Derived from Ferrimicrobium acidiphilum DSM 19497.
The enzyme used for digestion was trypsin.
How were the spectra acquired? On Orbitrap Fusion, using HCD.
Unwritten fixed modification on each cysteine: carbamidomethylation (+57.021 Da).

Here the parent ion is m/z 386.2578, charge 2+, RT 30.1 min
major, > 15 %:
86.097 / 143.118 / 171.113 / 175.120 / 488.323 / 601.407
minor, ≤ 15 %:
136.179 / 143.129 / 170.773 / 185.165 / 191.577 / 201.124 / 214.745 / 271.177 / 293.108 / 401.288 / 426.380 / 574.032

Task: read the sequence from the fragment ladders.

The precursor has m/z 386.2578 and charge 2+, which gives a neutral mass of 770.501 Da.

y series | from C-terminus | start H2O + H+ (19.018):
y1 175.120: +156.102 = R
y3 401.288: +226.168 = maybe L/I + L/I
y4 488.323: +87.035 = S
y5 601.407: +113.084 = L/I
Gap between the last y ion and the whole peptide (MH+): 170.10 = possibly A + V, or G + L/I (order not shown)

That gives [gap 170.10]LS[gap 226.168]R; these steps do not settle the rest. L stands for leucine or isoleucine, which have the same mass.

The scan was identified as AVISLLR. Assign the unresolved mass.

AV weighs 170.106, for the gap of 170.10.
LL weighs 226.168, for the gap of 226.168.
The whole peptide comes to 770.501 Da, against 770.501 measured.

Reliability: 0.98
Assignments: 86.097 Imm-L/I; 143.118 a2; 171.113 b2; 175.120 y1; 201.124 int IS; 271.177 y2-NH3; 401.288 y3; 488.323 y4; 601.407 y5